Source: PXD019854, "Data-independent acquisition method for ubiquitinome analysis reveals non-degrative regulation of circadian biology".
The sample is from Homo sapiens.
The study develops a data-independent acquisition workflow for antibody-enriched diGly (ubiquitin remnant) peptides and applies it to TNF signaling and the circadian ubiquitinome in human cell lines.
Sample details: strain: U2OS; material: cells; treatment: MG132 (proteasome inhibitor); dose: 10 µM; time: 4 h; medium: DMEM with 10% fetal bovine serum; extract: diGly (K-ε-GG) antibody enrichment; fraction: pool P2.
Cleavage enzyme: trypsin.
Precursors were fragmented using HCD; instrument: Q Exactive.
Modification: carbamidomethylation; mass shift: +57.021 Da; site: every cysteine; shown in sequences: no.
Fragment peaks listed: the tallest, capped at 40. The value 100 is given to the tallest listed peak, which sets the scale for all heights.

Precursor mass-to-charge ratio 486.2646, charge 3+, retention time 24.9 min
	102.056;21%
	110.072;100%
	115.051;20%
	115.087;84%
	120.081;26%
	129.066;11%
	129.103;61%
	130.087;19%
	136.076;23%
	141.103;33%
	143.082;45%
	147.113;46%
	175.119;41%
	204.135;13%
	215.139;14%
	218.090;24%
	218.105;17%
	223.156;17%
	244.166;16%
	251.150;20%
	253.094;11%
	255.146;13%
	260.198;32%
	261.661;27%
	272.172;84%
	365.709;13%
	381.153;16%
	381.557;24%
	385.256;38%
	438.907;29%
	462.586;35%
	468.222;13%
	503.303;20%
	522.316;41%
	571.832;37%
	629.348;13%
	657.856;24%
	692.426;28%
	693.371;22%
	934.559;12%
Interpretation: AAGDHAK(gg)GLHIPR (confident)
Molecular formula: C62H101N23O18
Mass error: +1.7 ppm
Intensity explained: 65%
Bonds covered: 11 of 12
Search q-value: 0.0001
Measured neutral mass: 1455.772 Da
Residues whose order the peaks leave open: G8-L9
Fragment annotation: 175.119 -> y1+; 272.172 -> y2+; 385.256 -> y3+; 522.316 -> y4+; 261.661 -> y4++; 692.426 -> y6+; 934.559 -> y7+; 503.303 -> y8++; 571.832 -> y9++; 629.348 -> y10++; 657.856 -> y11++; 438.907 -> y11+++; 693.371 -> y12++; 462.586 -> y12+++; 143.082 -> b2+; 255.146 -> y2-NH3+; 115.087 -> a2+; 129.066 -> internal AG; 223.156 -> internal LH-CO; 251.150 -> internal LH; 253.094 -> internal DH; 381.153 -> internal AGDH; 110.072 -> immonium H